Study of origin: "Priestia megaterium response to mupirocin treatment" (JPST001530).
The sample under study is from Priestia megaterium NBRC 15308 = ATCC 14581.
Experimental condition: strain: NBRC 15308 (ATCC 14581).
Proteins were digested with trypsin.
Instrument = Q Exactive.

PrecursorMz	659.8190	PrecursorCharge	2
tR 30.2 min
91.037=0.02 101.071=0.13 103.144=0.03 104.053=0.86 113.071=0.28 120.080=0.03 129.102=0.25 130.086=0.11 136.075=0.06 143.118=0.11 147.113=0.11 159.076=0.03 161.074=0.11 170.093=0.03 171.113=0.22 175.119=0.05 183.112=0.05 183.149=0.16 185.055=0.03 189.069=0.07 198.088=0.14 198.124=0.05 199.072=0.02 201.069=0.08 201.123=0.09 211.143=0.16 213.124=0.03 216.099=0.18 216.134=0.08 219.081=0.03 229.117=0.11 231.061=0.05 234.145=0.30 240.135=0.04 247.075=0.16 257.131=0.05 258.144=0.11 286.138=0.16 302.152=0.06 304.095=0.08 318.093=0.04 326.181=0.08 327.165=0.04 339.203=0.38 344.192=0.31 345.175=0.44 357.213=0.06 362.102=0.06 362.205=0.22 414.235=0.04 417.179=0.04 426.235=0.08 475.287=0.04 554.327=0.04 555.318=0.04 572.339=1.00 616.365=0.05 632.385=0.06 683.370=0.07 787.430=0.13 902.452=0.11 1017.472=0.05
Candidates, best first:
- LGMDDSQPIQSK, high, 99%
Modified residues: none; Calculated monoisotopic mass: 1317.6235 Da; Mass error: -0.0 ppm; Matched intensity: 79%; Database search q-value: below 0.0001; Protein: Protein translocase subunit SecA (secA, A0A0B6AHV7); Order taken from the database: L1-G2, S6-Q7
Annotation: 572.339 y5, 104.053 immonium M, 345.175 y3-NH3, 339.203 int QPI, 344.192 y3-H2O, 234.145 y2, 129.102 y1-H2O, 362.205 y3, 171.113 b2, 216.099 int SQ, 247.075 int MD, 211.143 int PI, 183.149 int PI-CO, 198.088 int SQ-H2O, 101.071 immonium Q, 787.430 y7, 147.113 y1, 902.452 y8, 161.074 int GM-CO, 130.086 y1-NH3, 143.118 a2, 426.235 int SQPI, 304.095 int GMD, 216.134 y2-H2O, 189.069 int GM, 683.370 y6-NH3, 302.152 b3, 362.102 int MDD, 231.061 int DD, 417.179 b4, 555.318 y5-NH3, 554.327 y5-H2O, 475.287 y4, 318.093 int DDS, 219.081 int MD-CO